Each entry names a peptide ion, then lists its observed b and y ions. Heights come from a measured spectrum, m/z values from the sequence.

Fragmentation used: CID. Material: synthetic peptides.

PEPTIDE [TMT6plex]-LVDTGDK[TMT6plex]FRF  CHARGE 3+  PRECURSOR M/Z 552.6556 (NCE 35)
322.187 = 0.010 "y2"
343.254 = 0.140 "b1"
413.760 = 1.000 "y4++"
442.323 = 0.130 "b2"
469.256 = 0.040 "y3"
471.274 = 0.070 "y5++"
499.785 = 0.040 "y6++"
557.350 = 0.430 "b3"
594.355 = 0.120 "b7++"
607.822 = 0.020 "y8++"
657.356 = 0.070 "y9++"
658.397 = 0.030 "b4"
667.890 = 0.070 "b8++"
715.419 = 0.020 "b5"
745.940 = 0.020 "b9++"
830.446 = 0.210 "b6"
941.541 = 0.030 "y5"

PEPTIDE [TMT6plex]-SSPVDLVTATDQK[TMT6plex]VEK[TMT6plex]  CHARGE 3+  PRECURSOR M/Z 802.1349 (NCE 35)
317.202 = 0.020 "b1"
376.276 = 0.120 "y1"
404.234 = 0.060 "b2"
481.326 = 0.020 "y4++"
501.287 = 0.010 "b3"
505.318 = 0.060 "y2"
545.355 = 0.370 "y5++"
600.355 = 1.000 "b4"
602.869 = 0.050 "y6++"
604.387 = 0.070 "y3"
653.393 = 0.040 "y7++"
688.911 = 0.050 "y8++"
715.382 = 0.380 "b5"
739.435 = 0.080 "y9++"
788.969 = 0.040 "y10++"
828.466 = 0.090 "b6"
845.511 = 0.220 "y11++"
901.009 = 0.070 "b13++"
903.025 = 0.040 "y12++"
927.535 = 0.070 "b7"
950.543 = 0.050 "b14++"
961.645 = 0.040 "y4"
1001.085 = 0.230 "y14++"
1015.065 = 0.160 "b15++"
1028.583 = 0.030 "b8"
1044.601 = 0.130 "y15++"
1089.703 = 0.040 "y5"
1099.620 = 0.030 "b9"
1200.667 = 0.010 "b10"
1204.730 = 0.050 "y6"
1305.778 = 0.030 "y7"
1315.694 = 0.180 "b11"
1376.815 = 0.010 "y8"
1477.863 = 0.030 "y9"

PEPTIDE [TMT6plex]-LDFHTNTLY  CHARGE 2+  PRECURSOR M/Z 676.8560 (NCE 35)
295.165 = 0.019 "y2"
371.708 = 0.037 "b4++"
422.232 = 0.148 "b5++"
458.281 = 0.537 "b2"
479.253 = 0.296 "b6++"
529.777 = 1.000 "b7++"
586.319 = 0.722 "b8++"
605.350 = 0.074 "b3"
611.304 = 0.037 "y5"
742.409 = 0.296 "b4"
748.362 = 0.037 "y6"
843.456 = 0.130 "b5"
895.431 = 0.167 "y7"
957.499 = 0.074 "b6"
1058.547 = 0.019 "b7"

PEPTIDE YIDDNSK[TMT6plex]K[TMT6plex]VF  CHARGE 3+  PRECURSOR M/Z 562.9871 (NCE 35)
265.155 = 0.030 "y2"
277.155 = 0.070 "b2"
392.182 = 0.020 "b3"
490.339 = 0.060 "y4++"
507.209 = 0.040 "b4"
533.274 = 0.030 "b7++"
533.855 = 0.080 "y5++"
590.876 = 0.080 "y6++"
621.251 = 0.020 "b5"
622.413 = 0.080 "y3"
648.390 = 0.090 "y7++"
705.903 = 1.000 "y8++"
708.284 = 0.010 "b6"
711.903 = 0.190 "b8++"
761.438 = 0.070 "b9++"
762.445 = 0.070 "y9++"

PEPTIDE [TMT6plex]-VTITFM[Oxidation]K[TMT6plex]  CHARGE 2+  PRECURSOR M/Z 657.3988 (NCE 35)
329.239 = 0.871 "b1"
376.276 = 0.290 "y1"
386.217 = 0.129 "y4++"
430.286 = 0.484 "b2"
523.311 = 0.226 "y2"
543.370 = 0.774 "b3"
644.418 = 0.452 "b4"
670.380 = 0.258 "y3"
771.427 = 0.709 "y4"
791.486 = 0.323 "b5"
884.511 = 0.290 "y5"
938.522 = 0.129 "b6"
985.559 = 1.000 "y6"

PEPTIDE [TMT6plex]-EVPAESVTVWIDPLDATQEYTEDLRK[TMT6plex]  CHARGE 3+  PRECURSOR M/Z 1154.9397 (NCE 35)
359.213 = 0.042 "b1"
376.276 = 0.083 "y1"
458.281 = 0.056 "b2"
532.377 = 0.028 "y2"
626.371 = 0.028 "b4"
641.846 = 0.028 "y8++"
645.461 = 0.097 "y3"
705.875 = 0.014 "y9++"
755.414 = 0.069 "b5"
756.399 = 0.097 "y10++"
760.488 = 0.056 "y4"
791.917 = 0.292 "y11++"
842.446 = 0.042 "b6"
849.431 = 0.042 "y12++"
889.530 = 0.028 "y5"
905.973 = 0.014 "y13++"
941.514 = 0.042 "b7"
954.499 = 1.000 "y14++"
990.578 = 0.056 "y6"
1012.013 = 0.069 "y15++"
1042.562 = 0.153 "b8"
1068.555 = 0.125 "y16++"
1141.630 = 0.097 "b9"
1161.594 = 0.014 "y17++"
1211.129 = 0.083 "y18++"
1261.652 = 0.097 "y19++"
1282.684 = 0.069 "y8"
1311.187 = 0.028 "y20++"
1327.710 = 0.069 "b10"
1354.703 = 0.111 "y21++"
1410.743 = 0.097 "y9"
1419.224 = 0.083 "y22++"
1440.794 = 0.069 "b11"
1454.743 = 0.014 "y23++"
1503.269 = 0.125 "y24++"
1511.790 = 0.056 "y10"
1544.272 = 0.056 "b25++"
1552.803 = 0.083 "y25++"
1555.821 = 0.347 "b12"
1582.827 = 0.083 "y11"
1652.873 = 0.083 "b13"
1697.854 = 0.028 "y12"
1765.957 = 0.014 "b14"
1880.984 = 0.069 "b15"
1907.991 = 0.042 "y14"
1952.021 = 0.014 "b16"

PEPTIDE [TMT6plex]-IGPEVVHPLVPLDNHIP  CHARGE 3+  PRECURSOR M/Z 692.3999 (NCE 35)
343.254 = 0.067 "b1"
481.287 = 0.400 "b7++"
586.355 = 0.133 "b9++"
626.371 = 0.133 "b4"
635.890 = 0.467 "b10++"
725.440 = 0.067 "b5"
798.472 = 0.400 "b13++"
805.420 = 0.067 "y7"
824.508 = 0.200 "b6"
855.493 = 1.000 "b14++"
924.022 = 0.333 "b15++"
961.567 = 0.133 "b7"
1114.625 = 0.133 "y10"